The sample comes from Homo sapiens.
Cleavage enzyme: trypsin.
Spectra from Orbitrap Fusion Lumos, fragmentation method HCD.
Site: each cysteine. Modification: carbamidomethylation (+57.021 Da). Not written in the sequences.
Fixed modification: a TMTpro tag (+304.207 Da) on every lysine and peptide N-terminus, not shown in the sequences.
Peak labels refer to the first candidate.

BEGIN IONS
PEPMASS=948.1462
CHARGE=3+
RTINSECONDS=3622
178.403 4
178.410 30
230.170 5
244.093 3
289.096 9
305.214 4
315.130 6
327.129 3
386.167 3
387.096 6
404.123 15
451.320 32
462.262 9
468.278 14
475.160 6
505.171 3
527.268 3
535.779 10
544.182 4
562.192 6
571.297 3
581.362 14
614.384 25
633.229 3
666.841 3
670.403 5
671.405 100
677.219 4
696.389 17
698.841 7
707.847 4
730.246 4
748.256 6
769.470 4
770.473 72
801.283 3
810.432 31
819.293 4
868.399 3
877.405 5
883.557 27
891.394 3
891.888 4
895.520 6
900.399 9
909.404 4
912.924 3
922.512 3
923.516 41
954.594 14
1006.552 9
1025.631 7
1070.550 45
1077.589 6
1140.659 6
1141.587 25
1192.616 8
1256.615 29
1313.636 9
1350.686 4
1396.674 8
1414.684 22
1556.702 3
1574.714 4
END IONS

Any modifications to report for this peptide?
Modified: yes (oxidation on M6).

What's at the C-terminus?
Lysine, written K.

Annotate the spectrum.
451.32 = y1 +K, 614.38 = y2 +Y, 671.41 = y3 +G, 770.47 = y4 +V, 883.56 = y5 +I, 954.59 = y6 +A, 1025.63 = y7 +A, 1140.66 = y8 +D, 468.28 = b1 +Y, 581.36 = b2 +I, 696.39 = b3 +D, 810.43 = b4 +N, 923.52 = b5 +L, 1070.55 = b6 +M(+15.99), 1141.59 = b7 +A, 1256.62 = b8 +D, 1313.64 = b9 +G, 1414.68 = b10 +T, 1574.71 = b11 +C, 1006.55 = b6-CH4SO, 1077.59 = b7-CH4SO, 1192.62 = b8-CH4SO, 1350.69 = b10-CH4SO, 1396.67 = b10-H2O, 1556.70 = b11-H2O, 895.52 = a5, 244.09 = int. QD, 289.10 = int. CQ, 315.13 = int. QDA, 386.17 = int. QDAA, 404.12 = int. CQD, 475.16 = int. CQDA, 505.17 = int. TCQD, 305.21 = tag ion

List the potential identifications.
YIDNLM(+15.99)ADGTCQDAAIVGYK
Confidence: 99%

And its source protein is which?
Profilin-1 (PFN1, P07737), residues 7 to 26.

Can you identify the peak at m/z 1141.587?
Assignment for m/z 1141.587: b7, i.e. the first 7 residues (YIDNLMA), charge 1+.

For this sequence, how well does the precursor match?
m/z (calc) = 948.1464; error = -0.2 ppm.